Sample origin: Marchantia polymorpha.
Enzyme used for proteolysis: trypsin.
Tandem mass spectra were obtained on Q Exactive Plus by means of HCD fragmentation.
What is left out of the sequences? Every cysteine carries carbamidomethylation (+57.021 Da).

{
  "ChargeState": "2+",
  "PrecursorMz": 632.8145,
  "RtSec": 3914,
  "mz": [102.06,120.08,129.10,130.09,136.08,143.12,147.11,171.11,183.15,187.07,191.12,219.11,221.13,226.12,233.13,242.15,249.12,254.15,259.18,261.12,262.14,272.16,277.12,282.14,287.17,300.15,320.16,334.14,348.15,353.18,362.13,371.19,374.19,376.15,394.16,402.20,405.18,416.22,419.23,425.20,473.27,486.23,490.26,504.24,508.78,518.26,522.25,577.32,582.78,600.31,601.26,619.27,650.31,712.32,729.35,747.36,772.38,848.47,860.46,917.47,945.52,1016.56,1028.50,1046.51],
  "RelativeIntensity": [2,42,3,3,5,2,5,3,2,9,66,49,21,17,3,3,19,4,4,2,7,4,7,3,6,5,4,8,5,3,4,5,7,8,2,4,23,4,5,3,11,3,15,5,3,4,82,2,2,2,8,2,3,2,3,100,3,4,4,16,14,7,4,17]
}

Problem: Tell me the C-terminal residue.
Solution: It is lysine (K).

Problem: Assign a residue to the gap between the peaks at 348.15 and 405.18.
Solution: Spacing 57.03 -> glycine (G), residue mass 57.02.

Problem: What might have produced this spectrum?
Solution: AFEGIPQPYDK [very strong]

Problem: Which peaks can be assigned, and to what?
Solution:
  147.11 y1 +K
  262.14 y2 +D
  425.20 y3 +Y
  522.25 y4 +P
  650.31 y5 +Q
  747.36 y6 +P
  374.19 y6++
  917.47 y8 +GI
  1046.51 y9 +E
  219.11 b2 +AF
  348.15 b3 +E
  405.18 b4 +G
  518.26 b5 +I
  129.10 y1-H2O
  130.09 y1-NH3
  504.24 y4-H2O
  729.35 y6-H2O
  1028.50 y9-H2O
  191.12 a2
  320.16 a3
  490.26 a5
  143.12 int(GI-CO)
  171.11 int(GI)
  187.07 int(EG)
  226.12 int(PQ)
  233.13 int(PY-CO)
  249.12 int(FE-CO)
  261.12 int(PY)
  277.12 int(FE)
  282.14 int(EGI-H2O)
  300.15 int(EGI)
  334.14 int(FEG)
  376.15 int(PYD)
  486.23 int(PQPY)
  601.26 int(PQPYD)
  102.06 E immonium
  120.08 F immonium
  136.08 Y immonium

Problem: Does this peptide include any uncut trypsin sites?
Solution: None.

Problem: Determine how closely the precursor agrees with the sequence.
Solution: Error in ppm: +0.7 (calculated m/z 632.8141).